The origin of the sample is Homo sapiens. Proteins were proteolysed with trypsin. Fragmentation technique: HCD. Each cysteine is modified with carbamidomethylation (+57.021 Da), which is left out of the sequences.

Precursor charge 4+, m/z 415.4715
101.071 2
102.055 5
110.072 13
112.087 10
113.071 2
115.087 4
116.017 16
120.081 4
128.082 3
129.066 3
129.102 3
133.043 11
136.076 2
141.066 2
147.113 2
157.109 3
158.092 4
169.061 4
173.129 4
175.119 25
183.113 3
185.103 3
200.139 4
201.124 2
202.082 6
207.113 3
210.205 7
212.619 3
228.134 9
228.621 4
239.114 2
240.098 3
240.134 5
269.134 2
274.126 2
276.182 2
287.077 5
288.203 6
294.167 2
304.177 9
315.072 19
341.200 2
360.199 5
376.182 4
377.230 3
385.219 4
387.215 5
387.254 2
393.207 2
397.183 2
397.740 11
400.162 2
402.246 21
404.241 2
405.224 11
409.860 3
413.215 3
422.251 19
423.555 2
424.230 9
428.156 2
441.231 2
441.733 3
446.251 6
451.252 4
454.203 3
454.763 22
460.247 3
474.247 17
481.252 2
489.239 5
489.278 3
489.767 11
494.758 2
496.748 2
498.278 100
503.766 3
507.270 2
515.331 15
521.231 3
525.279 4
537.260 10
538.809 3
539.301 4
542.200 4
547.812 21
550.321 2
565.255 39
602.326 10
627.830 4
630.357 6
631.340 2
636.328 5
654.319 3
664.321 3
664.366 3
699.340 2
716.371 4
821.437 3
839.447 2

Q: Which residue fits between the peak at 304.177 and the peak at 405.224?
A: Peak-to-peak difference 101.047; matches threonine (T), residue mass 101.048.

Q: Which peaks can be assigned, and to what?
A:
175.119: y1
341.200: y5^2+
397.740: y6^2+
454.763: y7^2+
498.278: y8^2+
547.812: y9^2+
627.830: y10^2+
304.177: b2
405.224: b3
565.255: b4
664.321: b5
376.182: b6^2+
157.109: y1-18
158.092: y1-17
451.252: y3-17
550.321: y4-17
664.366: y5-17
446.251: y7-17^2+
489.278: y8-18^2+
489.767: y8-17^2+
538.809: y9-18^2+
539.301: y9-17^2+
387.215: b3-18
274.126: b4-18^2+
276.182: a2
377.230: a3
537.260: a4
636.328: a5
200.139: int. NL-28
202.082: int. SN
228.134: int. NL
294.167: int. HR
110.072: H immonium
112.087: R-17 immonium
120.081: F immonium
133.043: C(cam) immonium

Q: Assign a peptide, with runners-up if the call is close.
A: RFTCVSNLNVHRR [99%]

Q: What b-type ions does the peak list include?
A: b2, b3, b4, b5 and b6.

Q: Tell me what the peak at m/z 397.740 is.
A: What appears at m/z 397.740 is y6^2+, namely the last 6 residues (LNVHRR), charge 2+.